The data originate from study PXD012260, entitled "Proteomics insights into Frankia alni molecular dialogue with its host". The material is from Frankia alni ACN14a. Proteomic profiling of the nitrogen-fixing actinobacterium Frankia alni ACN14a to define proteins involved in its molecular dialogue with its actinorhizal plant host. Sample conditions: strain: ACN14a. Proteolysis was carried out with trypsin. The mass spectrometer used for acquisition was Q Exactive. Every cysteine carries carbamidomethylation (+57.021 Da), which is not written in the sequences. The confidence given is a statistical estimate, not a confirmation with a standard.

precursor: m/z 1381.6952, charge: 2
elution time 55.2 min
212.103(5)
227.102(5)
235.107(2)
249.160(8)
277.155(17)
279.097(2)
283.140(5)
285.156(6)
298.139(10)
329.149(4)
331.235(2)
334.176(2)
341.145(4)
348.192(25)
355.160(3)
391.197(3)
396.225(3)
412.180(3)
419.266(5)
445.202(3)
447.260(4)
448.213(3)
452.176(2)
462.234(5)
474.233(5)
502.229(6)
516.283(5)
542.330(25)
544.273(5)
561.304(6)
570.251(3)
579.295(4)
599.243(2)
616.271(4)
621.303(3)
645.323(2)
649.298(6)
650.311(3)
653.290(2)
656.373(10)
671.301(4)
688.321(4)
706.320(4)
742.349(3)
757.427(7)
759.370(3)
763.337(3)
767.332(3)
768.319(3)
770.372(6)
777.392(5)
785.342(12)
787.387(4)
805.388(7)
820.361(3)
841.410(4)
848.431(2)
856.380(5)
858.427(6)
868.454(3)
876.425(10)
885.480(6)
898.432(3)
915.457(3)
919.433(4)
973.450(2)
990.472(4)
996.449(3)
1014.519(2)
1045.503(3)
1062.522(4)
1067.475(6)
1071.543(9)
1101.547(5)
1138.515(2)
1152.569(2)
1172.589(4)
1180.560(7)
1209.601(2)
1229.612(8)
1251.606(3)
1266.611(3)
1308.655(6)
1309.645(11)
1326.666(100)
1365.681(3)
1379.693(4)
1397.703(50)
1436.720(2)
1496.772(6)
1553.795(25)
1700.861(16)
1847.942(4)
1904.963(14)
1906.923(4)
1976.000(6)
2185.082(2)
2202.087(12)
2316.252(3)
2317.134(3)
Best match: LYAVNPEAGFFGVAPGTGEQTNPNAIK
Match confidence: 99%
PTMs: none
Elemental formula: C125H188N32O39
Monoisotopic mass: 2761.3711 Da
Precursor mass error: +1.7 ppm
Matched intensity: 75%
Backbone bonds with an ion: 21 of 26
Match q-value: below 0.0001
Source protein: Phosphoenolpyruvate carboxykinase [GTP] (pckG, Q0RCJ7)
Position in protein: 309-335
Ions assigned:
212.10: int(NP)
227.10: int(PE)
235.11: int(YA)
249.16: a2
277.16: b2
283.14: int(PNA)
285.16: int(AVN)
298.14: int(PEA)
331.24: y3
334.18: int(YAV)
341.15: int(NPE)
348.19: b3
355.16: int(PEAG)
396.23: int(PNAI)
412.18: int(NPEA)
419.27: a4
447.26: b4
502.23: int(PEAGF)
542.33: y5
544.27: b5-NH3
561.30: b5
570.25: int(PGTGEQ)
649.30: int(PEAGFF)
656.37: y6
757.43: y7
770.37: b7-NH3
777.39: y16^2+
841.41: b8-NH3
858.43: b8
868.45: y8-NH3
885.48: y8
898.43: b9-NH3
915.46: b9
1014.52: y9
1045.50: b10-NH3
1062.52: b10
1071.54: y10
1101.55: y22^2+
1172.59: y11
1209.60: b11
1229.61: y12
1266.61: b12
1308.66: y13-H2O
1309.65: y13-NH3
1326.67: y13
1365.68: b13
1379.69: y14-H2O
1397.70: y14
1436.72: b14
1496.77: y15
1553.80: y16
1700.86: y17
1847.94: y18
1904.96: y19
1976.00: y20
2202.09: y22